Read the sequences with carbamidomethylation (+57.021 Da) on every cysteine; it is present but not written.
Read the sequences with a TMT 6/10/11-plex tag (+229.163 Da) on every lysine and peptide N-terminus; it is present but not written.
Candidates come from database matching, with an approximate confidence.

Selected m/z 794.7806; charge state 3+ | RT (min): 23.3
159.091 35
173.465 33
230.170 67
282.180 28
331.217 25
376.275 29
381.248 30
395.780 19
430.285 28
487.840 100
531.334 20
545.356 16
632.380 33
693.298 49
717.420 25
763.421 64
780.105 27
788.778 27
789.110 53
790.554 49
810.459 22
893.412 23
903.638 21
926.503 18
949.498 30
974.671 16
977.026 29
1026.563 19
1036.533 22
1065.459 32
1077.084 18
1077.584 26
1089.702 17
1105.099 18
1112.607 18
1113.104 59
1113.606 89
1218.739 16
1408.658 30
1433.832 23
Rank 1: TVTTMWSQEDALGKK
Assignment confidence: 0.99
PTMs: only the fixed ones
Precursor mass error: -1.4 ppm
Intensity explained: 65%
Bonds covered: 13 of 14
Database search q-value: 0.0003
Source protein: methylmalonate-semialdehyde dehydrogenase (CoA acylating) (CTHT_0053600, G0SBH5)
Position in protein: 566-580
Species: Chaetomium thermophilum
Residues the ladder does not order: G13-K14
Matched peaks: imm(W) (159.091); tag ion (230.170); b1 (331.217); y1 (376.275); y3++ (395.780); b2 (430.285); y5++ (487.840); b3 (531.334); y6++ (545.356); b4 (632.380); y9++ (717.420); b5 (763.421); precursor-H2O+++ (788.778); precursor-NH3+++ (789.110); y3 (790.554); y10++ (810.459); y4 (903.638); y12++ (926.503); b6 (949.498); y5 (974.671); y13++ (977.026); y14++ (1026.563); b7 (1036.533); y6 (1089.702); y7 (1218.739); b10 (1408.658); y9 (1433.832)

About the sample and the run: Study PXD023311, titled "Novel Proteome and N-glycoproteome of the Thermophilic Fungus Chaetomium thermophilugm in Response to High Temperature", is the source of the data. Species sampled: Thermochaetoides thermophila. Sample details: strain: CGMCC 3.17990; material: mycelium; medium: CCM medium; time: 3 days growth; temperature: 30, 50 and 55 °C mixed in one TMT set; fraction: 11. The enzyme used for digestion was trypsin. Fragment spectra were generated by HCD and measured on Q Exactive Plus.